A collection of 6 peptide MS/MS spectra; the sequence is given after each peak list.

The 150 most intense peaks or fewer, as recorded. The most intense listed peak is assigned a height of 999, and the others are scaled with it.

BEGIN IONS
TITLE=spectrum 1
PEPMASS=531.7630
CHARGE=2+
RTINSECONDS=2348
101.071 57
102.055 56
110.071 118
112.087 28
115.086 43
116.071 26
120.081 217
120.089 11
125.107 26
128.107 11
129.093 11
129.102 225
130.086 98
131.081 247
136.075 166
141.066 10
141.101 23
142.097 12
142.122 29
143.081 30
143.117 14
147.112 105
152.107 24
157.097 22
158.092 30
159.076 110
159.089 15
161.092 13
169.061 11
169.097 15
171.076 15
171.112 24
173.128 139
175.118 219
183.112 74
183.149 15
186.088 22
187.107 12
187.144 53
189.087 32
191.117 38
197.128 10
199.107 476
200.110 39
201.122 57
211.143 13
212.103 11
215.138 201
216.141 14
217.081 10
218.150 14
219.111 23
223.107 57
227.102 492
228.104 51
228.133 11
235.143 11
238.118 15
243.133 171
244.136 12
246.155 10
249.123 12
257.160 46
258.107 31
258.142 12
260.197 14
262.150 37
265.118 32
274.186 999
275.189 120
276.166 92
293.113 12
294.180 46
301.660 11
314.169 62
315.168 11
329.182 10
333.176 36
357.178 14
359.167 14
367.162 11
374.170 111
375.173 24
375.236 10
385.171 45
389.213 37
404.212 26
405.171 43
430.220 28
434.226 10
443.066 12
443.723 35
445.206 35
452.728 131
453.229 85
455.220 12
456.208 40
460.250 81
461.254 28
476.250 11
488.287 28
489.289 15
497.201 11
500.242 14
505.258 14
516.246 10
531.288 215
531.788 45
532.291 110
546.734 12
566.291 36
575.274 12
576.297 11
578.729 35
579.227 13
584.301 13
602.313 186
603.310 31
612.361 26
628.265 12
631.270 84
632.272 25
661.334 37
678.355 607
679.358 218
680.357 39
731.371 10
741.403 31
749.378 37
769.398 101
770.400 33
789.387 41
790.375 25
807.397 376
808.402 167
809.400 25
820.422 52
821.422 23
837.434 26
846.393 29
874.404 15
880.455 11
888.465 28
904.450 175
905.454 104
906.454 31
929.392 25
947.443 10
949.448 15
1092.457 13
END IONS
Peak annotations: y_1 +R = 175.12, y_2 +V = 274.19, y_3 +D = 389.21, y_4 +A = 460.25, y_6 +FA = 678.36, y_7 +E = 807.40, y_8 +P = 904.45, y_8(2+) = 452.73, b_2 +SA = 159.08, b_4 +PE = 385.17, y_1-NH3 = 158.09, y_2-NH3 = 257.16, y_6-NH3 = 661.33, y_7-H2O = 789.39, y_7-NH3 = 790.38, y_8-H2O(2+) = 443.72, b_2-H2O = 141.07, b_3-H2O = 238.12, b_4-H2O = 367.16, a_2 = 131.08, a_3 = 228.13, a_4 = 357.18, internal-AA-CO = 115.09, internal-AP-CO = 141.10, internal-AA = 143.08, internal-AP = 169.10, internal-FA-CO = 191.12, internal-PE-CO = 199.11, internal-FA = 219.11, internal-PE = 227.10, internal-AAD = 258.11, internal-PEF = 374.17, internal-APEF = 445.21, internal-PEFAA = 516.25, internal-PEFAAD = 631.27, imm. E = 102.06, imm. R-NH3 = 112.09, imm. F = 120.08, internal-PE-CO isotope = 200.11, internal-PE isotope = 228.10, y_2 isotope = 275.19, internal-PEF isotope = 375.17, y_8(2+) isotope = 453.23, y_4 isotope = 461.25, internal-PEFAAD isotope = 632.27, y_6 isotope = 679.36, y_6 2nd isotope = 680.36, y_7 isotope = 808.40, y_7 2nd isotope = 809.40, y_8 isotope = 905.45, y_8 2nd isotope = 906.45
Suggested sequence: SAPEFAADVR (confidence 99%)

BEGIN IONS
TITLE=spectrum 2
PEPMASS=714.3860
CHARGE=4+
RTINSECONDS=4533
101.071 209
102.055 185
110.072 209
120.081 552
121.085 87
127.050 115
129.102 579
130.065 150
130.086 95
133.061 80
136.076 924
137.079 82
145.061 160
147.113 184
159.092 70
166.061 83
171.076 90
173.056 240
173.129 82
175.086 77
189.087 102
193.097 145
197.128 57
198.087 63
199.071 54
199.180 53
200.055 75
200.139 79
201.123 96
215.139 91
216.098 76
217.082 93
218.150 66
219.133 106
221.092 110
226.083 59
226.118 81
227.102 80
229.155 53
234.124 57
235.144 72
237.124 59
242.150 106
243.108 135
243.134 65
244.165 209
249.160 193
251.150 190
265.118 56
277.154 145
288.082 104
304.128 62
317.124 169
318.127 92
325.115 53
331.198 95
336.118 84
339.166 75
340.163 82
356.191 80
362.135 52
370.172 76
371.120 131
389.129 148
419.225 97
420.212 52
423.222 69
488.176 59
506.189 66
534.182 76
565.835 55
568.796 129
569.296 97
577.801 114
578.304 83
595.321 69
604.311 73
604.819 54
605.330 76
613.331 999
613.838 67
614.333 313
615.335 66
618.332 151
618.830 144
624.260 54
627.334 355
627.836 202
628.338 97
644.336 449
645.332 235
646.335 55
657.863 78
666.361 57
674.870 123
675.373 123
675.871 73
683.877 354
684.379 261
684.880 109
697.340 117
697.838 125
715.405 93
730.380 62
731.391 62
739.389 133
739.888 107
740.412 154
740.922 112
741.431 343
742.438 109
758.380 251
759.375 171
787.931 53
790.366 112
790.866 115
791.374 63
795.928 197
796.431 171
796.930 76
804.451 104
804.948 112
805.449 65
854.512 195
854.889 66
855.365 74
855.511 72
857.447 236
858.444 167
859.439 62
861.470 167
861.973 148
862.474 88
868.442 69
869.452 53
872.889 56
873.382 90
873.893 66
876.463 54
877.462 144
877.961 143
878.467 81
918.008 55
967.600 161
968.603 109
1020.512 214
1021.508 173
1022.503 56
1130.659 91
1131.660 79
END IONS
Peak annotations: y_1 +K = 147.11, y_2 +A = 218.15, y_4 +NS = 419.23, y_6 +PQ = 644.34, y_7 +N = 758.38, y_8 +V = 857.45, y_9 +Y = 1020.51, b_2 +IH = 251.15, b_10(2+) = 577.80, b_11(2+) +V = 627.33, b_12(2+) +L = 683.88, b_13(2+) +L = 740.41, b_14(2+) +Q = 804.45, b_15(2+) +N = 861.47, b_16(2+) +L = 918.01, y_1-H2O = 129.10, y_1-NH3 = 130.09, y_2-H2O = 200.14, y_2-NH3 = 201.12, b_10-H2O(2+) = 568.80, b_11-H2O(2+) = 618.33, b_12-H2O(2+) = 674.87, b_14-NH3(2+) = 795.93, internal-NPQ = 340.16, internal-LQN = 356.19, imm. Q = 101.07, imm. H = 110.07, imm. F = 120.08, imm. Y = 136.08, imm. F isotope = 121.09, imm. Y isotope = 137.08, b_10-H2O(2+) isotope = 569.30, b_10(2+) isotope = 578.30, b_11-H2O(2+) isotope = 618.83, b_11(2+) isotope = 627.84, b_11(2+) 2nd isotope = 628.34, b_12-H2O(2+) isotope = 675.37, b_12-H2O(2+) 2nd isotope = 675.87, b_12(2+) isotope = 684.38, b_12(2+) 2nd isotope = 684.88, b_14-NH3(2+) isotope = 796.43, b_14-NH3(2+) 2nd isotope = 796.93, b_14(2+) isotope = 804.95, b_14(2+) 2nd isotope = 805.45, y_8 isotope = 858.44, b_15(2+) isotope = 861.97, b_15(2+) 2nd isotope = 862.47, y_9 isotope = 1021.51, y_9 2nd isotope = 1022.50
Suggested sequence: IHNKPTFSQTVLLQNLYVNPQNSAK (confidence 99%)

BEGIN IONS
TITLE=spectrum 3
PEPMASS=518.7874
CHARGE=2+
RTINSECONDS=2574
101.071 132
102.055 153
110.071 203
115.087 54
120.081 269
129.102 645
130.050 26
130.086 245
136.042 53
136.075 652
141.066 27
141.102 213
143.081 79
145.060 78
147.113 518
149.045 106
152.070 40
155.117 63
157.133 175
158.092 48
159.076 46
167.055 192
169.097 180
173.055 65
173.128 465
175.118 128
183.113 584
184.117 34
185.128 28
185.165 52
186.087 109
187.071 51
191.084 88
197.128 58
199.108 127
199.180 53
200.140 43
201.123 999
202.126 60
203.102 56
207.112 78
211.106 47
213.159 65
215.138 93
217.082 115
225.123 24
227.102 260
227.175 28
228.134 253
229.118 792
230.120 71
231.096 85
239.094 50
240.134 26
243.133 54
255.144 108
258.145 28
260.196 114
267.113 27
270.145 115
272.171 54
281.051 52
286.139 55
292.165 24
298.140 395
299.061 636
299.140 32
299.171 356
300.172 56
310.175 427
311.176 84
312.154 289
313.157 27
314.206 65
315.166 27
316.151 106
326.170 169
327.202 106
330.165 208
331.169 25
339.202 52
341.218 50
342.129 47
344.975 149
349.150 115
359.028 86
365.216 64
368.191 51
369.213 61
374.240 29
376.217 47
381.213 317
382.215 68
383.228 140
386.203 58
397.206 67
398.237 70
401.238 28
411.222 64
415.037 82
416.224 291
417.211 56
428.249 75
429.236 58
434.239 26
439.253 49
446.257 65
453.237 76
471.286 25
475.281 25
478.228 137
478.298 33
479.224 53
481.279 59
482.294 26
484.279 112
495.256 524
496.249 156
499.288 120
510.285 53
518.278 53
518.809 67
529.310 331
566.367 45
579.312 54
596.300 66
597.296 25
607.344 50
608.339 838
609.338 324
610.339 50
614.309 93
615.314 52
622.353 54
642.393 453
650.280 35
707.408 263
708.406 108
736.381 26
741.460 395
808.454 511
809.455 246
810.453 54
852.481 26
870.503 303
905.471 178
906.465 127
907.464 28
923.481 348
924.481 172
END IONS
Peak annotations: y_1 +K = 147.11, y_2 +Y = 310.18, y_3 +A = 381.21, y_4 +N = 495.26, y_5 +I = 608.34, y_6 +V = 707.41, y_7 +T = 808.45, y_8 +D = 923.48, b_2 +LD = 229.12, b_3 +T = 330.17, b_4 +V = 429.24, y_1-H2O = 129.10, y_1-NH3 = 130.09, y_2-H2O = 292.17, y_4-NH3 = 478.23, y_8-H2O = 905.47, y_8-H2O(2+) = 453.24, b_2-H2O = 211.11, b_3-H2O = 312.15, b_4-H2O = 411.22, a_2 = 201.12, a_4 = 401.24, internal-DTV-H2O = 298.14, internal-INA = 299.17, internal-TVI = 314.21, internal-DTV = 316.15, internal-VIN = 327.20, internal-NAY = 349.15, internal-VINA = 398.24, internal-TVIN = 428.25, imm. Y = 136.08, a_2 isotope = 202.13, b_2 isotope = 230.12, internal-DTV-H2O isotope = 299.14, internal-INA isotope = 300.17, y_2 isotope = 311.18, b_3-H2O isotope = 313.16, b_3 isotope = 331.17, y_3 isotope = 382.22, y_5 isotope = 609.34, y_5 2nd isotope = 610.34, y_6 isotope = 708.41, y_7 isotope = 809.46, y_7 2nd isotope = 810.45, y_8 isotope = 924.48
Suggested sequence: LDTVINAYK (confidence 99%)

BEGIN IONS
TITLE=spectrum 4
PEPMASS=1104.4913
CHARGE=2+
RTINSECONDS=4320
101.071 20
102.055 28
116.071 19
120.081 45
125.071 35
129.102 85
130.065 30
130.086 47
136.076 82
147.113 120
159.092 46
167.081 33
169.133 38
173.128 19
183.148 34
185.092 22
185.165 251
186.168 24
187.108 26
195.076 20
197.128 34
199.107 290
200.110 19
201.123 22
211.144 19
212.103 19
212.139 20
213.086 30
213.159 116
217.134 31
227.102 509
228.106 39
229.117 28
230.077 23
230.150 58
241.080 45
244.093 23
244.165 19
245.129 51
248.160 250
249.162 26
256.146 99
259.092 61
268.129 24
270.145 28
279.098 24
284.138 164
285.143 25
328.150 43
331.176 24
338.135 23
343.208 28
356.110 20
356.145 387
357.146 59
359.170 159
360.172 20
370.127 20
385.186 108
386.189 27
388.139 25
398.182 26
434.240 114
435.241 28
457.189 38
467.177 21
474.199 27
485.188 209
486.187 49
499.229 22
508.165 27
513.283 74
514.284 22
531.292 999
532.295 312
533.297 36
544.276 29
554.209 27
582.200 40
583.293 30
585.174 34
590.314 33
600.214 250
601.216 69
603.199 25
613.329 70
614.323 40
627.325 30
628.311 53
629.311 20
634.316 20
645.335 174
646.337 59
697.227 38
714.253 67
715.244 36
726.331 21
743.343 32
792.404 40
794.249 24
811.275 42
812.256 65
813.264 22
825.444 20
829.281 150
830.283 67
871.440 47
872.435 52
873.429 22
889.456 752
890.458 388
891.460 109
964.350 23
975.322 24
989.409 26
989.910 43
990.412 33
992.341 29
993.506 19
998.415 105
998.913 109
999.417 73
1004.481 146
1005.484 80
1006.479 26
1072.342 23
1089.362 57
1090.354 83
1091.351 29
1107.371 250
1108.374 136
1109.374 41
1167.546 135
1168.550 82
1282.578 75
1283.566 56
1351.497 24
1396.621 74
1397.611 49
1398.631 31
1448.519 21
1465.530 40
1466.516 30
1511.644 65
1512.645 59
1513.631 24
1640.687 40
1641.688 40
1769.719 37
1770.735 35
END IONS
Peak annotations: y_1 +K = 147.11, y_2 +T = 248.16, y_3 +W = 434.24, y_4 +P = 531.29, y_5 +N = 645.34, y_6 +F = 792.40, y_7 +P = 889.46, y_8 +D = 1004.48, y_9 +Y = 1167.55, y_10 +D = 1282.58, y_11 +N = 1396.62, y_12 +D = 1511.64, y_13 +E = 1640.69, y_14 +E = 1769.72, y_16(2+) +PE = 998.42, b_2 +VL = 213.16, y_1-H2O = 129.10, y_1-NH3 = 130.09, y_2-H2O = 230.15, y_4-H2O = 513.28, y_5-H2O = 627.33, y_5-NH3 = 628.31, y_7-H2O = 871.44, y_7-NH3 = 872.44, y_16-H2O(2+) = 989.41, y_16-NH3(2+) = 989.91, a_2 = 185.17, internal-LP-CO = 183.15, internal-DP-CO = 185.09, internal-PE-CO = 199.11, internal-LP = 211.14, internal-NP = 212.10, internal-DP = 213.09, internal-PF-CO = 217.13, internal-PE = 227.10, internal-DN = 230.08, internal-EE-H2O = 241.08, internal-PF = 245.13, internal-PW-CO = 256.15, internal-EE = 259.09, internal-DY = 279.10, internal-PW = 284.14, internal-PEE-H2O = 338.14, internal-PEE = 356.15, internal-PFN = 359.17, internal-PWT = 385.19, internal-NPW = 398.18, internal-DPFN = 474.20, internal-PEEE = 485.19, internal-NPWT = 499.23, internal-DNDY = 508.17, internal-PEEED = 600.21, internal-PEEEDN = 714.25, imm. E = 102.06, imm. F = 120.08, imm. Y = 136.08, imm. W = 159.09, a_2 isotope = 186.17, internal-PE-CO isotope = 200.11, internal-PE isotope = 228.11, y_2 isotope = 249.16, internal-PW isotope = 285.14, internal-PEE isotope = 357.15, internal-PFN isotope = 360.17, internal-PWT isotope = 386.19, y_3 isotope = 435.24, internal-PEEE isotope = 486.19, y_4-H2O isotope = 514.28, y_4 isotope = 532.30, y_4 2nd isotope = 533.30, internal-PEEED isotope = 601.22, y_5-NH3 isotope = 629.31, y_5 isotope = 646.34, y_7 isotope = 890.46, y_7 2nd isotope = 891.46, y_16-NH3(2+) isotope = 990.41, y_16(2+) isotope = 998.91, y_16(2+) 2nd isotope = 999.42, y_8 isotope = 1005.48, y_8 2nd isotope = 1006.48, y_9 isotope = 1168.55, y_12 isotope = 1512.65, y_13 isotope = 1641.69, y_14 isotope = 1770.74
Suggested sequence: VLPEEEDNDYDPFNPWTK (confidence 99%)

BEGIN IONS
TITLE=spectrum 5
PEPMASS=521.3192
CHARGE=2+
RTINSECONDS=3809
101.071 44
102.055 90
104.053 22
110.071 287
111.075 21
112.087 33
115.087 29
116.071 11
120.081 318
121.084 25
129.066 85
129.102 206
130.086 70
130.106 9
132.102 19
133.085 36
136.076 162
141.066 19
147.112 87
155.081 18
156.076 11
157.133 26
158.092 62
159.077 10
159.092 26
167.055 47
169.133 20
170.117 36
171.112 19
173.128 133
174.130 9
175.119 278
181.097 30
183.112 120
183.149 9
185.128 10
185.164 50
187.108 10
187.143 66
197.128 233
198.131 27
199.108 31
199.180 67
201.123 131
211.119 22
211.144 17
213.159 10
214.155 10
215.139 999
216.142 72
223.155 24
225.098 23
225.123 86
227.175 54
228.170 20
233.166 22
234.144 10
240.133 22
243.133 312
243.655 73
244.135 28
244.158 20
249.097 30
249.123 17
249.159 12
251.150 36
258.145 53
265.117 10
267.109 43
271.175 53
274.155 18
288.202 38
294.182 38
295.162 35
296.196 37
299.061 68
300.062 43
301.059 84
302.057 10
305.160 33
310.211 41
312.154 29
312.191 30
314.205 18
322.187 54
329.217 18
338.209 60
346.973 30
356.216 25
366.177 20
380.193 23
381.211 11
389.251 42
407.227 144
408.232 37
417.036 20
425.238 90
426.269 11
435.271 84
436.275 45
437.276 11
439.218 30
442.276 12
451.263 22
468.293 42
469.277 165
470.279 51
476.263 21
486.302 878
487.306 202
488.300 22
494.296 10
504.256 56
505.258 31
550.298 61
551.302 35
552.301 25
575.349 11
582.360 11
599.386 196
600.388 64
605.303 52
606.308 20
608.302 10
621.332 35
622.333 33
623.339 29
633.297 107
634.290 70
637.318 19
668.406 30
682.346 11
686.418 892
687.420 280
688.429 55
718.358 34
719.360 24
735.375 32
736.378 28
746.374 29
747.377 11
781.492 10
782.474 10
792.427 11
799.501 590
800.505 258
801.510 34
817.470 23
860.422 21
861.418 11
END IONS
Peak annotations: y_1 +R = 175.12, y_2 +L = 288.20, y_3 +T = 389.25, y_4 +P = 486.30, y_4(2+) = 243.66, y_5 +L = 599.39, y_6 +S = 686.42, y_7 +I = 799.50, b_2 +EI = 243.13, b_3 +I = 356.22, y_1-NH3 = 158.09, y_2-NH3 = 271.18, y_4-H2O = 468.29, y_4-NH3 = 469.28, y_5-NH3 = 582.36, y_6-H2O = 668.41, y_7-H2O = 781.49, y_7-NH3 = 782.47, b_2-H2O = 225.12, b_3-H2O = 338.21, b_4-H2O = 425.24, a_1 = 102.06, a_2 = 215.14, internal-PT-CO = 171.11, internal-IS-CO = 173.13, internal-PT-H2O = 181.10, internal-IS-H2O = 183.11, internal-LP-CO = 183.15, internal-PT = 199.11, internal-II-CO = 199.18, internal-IS = 201.12, internal-LP = 211.14, internal-II = 227.18, internal-LPT-H2O = 294.18, internal-IIS-H2O = 296.20, internal-LPT = 312.19, internal-IIS = 314.21, imm. R-NH3 = 112.09, internal-IS-CO isotope = 174.13, a_2 isotope = 216.14, b_2 isotope = 244.14, y_4(2+) isotope = 244.16, y_4-NH3 isotope = 470.28, y_4 isotope = 487.31, y_5 isotope = 600.39, y_6 isotope = 687.42, y_6 2nd isotope = 688.43, y_7 isotope = 800.51, y_7 2nd isotope = 801.51
Suggested sequence: EIISLPTLR (confidence 99%)

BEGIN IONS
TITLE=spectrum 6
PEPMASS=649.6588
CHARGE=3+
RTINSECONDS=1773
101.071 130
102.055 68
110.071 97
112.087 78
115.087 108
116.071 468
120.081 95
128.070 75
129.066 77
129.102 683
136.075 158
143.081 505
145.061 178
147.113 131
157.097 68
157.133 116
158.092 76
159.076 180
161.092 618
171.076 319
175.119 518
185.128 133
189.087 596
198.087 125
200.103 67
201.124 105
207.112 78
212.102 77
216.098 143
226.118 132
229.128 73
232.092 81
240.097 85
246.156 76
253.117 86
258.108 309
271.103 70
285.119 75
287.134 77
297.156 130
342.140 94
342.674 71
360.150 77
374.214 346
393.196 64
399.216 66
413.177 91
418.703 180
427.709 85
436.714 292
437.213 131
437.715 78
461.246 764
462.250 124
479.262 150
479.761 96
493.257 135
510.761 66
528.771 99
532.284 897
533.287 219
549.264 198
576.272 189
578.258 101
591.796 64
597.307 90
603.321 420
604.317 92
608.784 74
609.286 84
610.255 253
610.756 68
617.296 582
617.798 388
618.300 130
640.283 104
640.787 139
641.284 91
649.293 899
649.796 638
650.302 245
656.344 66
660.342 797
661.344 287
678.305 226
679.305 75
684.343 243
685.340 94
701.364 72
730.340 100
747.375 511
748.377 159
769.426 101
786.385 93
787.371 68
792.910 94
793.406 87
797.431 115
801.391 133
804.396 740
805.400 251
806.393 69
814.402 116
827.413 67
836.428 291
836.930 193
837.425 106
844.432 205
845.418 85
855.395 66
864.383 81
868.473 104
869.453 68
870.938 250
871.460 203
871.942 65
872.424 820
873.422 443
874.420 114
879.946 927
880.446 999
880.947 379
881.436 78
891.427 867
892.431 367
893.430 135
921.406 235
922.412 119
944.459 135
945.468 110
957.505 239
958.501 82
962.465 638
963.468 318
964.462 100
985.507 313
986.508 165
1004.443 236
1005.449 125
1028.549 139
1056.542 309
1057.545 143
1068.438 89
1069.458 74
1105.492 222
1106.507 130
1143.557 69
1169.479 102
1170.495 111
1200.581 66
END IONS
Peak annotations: y_1 +R = 175.12, y_2 +A = 246.16, y_4 +GA = 374.21, y_5 +S = 461.25, y_6 +A = 532.28, y_7 +A = 603.32, y_8 +G = 660.34, y_9 +S = 747.38, y_10 +G = 804.40, y_11 +S = 891.43, y_12 +A = 962.47, y_18(2+) = 792.91, y_19(2+) +S = 836.43, y_20(2+) +S = 879.95, b_2 +ST = 189.09, b_6 = 576.27, b_8 +PQ = 801.39, b_9 +A = 872.42, b_9(2+) = 436.71, b_10 +I = 985.51, b_10(2+) = 493.26, b_11 +A = 1056.54, b_11(2+) = 528.77, y_1-NH3 = 158.09, y_2-NH3 = 229.13, y_10-H2O = 786.39, y_12-H2O = 944.46, y_20-H2O(2+) = 870.94, b_2-H2O = 171.08, b_3-H2O = 258.11, b_9-NH3 = 855.40, b_9-H2O(2+) = 427.71, b_13-H2O(2+) = 591.80, a_2 = 161.09, a_9 = 844.43, a_10 = 957.51, a_11 = 1028.55, internal-AA-CO = 115.09, internal-GA = 129.07, internal-AA = 143.08, internal-SG = 145.06, internal-AI-CO = 157.13, internal-AS = 159.08, internal-AI = 185.13, internal-ASG-H2O = 198.09, internal-QA = 200.10, internal-ASG = 216.10, internal-PQ = 226.12, internal-SSG = 232.09, internal-SGAA = 287.13, internal-PQA = 297.16, imm. Q = 101.07, imm. R-NH3 = 112.09, b_9(2+) isotope = 437.21, b_9(2+) 2nd isotope = 437.72, y_5 isotope = 462.25, y_6 isotope = 533.29, y_8 isotope = 661.34, y_9 isotope = 748.38, y_18(2+) isotope = 793.41, y_10 isotope = 805.40, y_19(2+) isotope = 836.93, y_19(2+) 2nd isotope = 837.43, b_9 isotope = 873.42, b_9 2nd isotope = 874.42, y_20(2+) isotope = 880.45, y_20(2+) 2nd isotope = 880.95, y_11 isotope = 892.43, y_11 2nd isotope = 893.43, y_12-H2O isotope = 945.47, a_10 isotope = 958.50, y_12 isotope = 963.47, b_10 isotope = 986.51, b_11 isotope = 1057.55
Suggested sequence: STSSGRPQAIASGSGAASGAAR (confidence 99%)

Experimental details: The sample material stems from Drosophila melanogaster. Proteolysis: trypsin. Spectra were acquired by HCD fragmentation; the instrument was Q Exactive.